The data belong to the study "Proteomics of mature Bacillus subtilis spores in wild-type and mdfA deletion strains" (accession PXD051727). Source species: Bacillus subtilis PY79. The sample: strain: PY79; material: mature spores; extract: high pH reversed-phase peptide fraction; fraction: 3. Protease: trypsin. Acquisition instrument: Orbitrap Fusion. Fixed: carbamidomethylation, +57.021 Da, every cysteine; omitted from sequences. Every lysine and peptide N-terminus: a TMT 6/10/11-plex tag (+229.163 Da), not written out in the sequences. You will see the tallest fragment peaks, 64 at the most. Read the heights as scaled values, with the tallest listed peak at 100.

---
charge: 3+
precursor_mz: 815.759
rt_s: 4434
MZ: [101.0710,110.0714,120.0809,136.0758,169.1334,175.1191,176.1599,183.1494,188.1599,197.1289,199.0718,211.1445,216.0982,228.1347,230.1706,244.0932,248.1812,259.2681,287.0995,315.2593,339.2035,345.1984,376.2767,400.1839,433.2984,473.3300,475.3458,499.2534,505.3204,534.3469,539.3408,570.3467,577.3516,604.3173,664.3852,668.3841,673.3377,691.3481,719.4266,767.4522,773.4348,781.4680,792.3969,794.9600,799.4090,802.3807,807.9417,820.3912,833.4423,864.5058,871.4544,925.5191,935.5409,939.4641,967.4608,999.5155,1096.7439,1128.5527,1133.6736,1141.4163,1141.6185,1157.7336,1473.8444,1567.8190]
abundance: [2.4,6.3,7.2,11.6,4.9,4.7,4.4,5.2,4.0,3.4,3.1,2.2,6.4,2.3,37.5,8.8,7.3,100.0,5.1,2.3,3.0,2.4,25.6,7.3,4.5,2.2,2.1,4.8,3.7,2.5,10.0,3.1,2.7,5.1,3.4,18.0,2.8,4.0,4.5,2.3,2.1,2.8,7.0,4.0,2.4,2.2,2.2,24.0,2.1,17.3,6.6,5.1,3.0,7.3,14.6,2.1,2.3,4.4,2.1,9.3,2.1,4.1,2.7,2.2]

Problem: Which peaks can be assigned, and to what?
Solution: y1 +K at 376.2767, y2 +Y at 539.3408, y3 +E at 668.3841, y4 +L at 781.4680, y6 +GS at 925.5191, b4 at 604.3173, b5 +S at 691.3481, b6 +E at 820.3912, b7 +F at 967.4608, b5-H2O at 673.3377, b6-H2O at 802.3807, a6 at 792.3969, a7 at 939.4641, internal PLQ at 339.2035, imm. Q at 101.0710, imm. F at 120.0809, imm. Y at 136.0758, intact tag at 230.1706

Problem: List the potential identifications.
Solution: SGTESEFPLQNTGSLEYK
Probability: 99%

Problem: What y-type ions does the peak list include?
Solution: y1, y2, y3, y4 and y6.

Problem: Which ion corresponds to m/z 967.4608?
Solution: m/z 967.4608 corresponds to b7, i.e. the first 7 residues (SGTESEF), charge 1+.

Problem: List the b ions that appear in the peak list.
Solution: b4, b5, b6 and b7.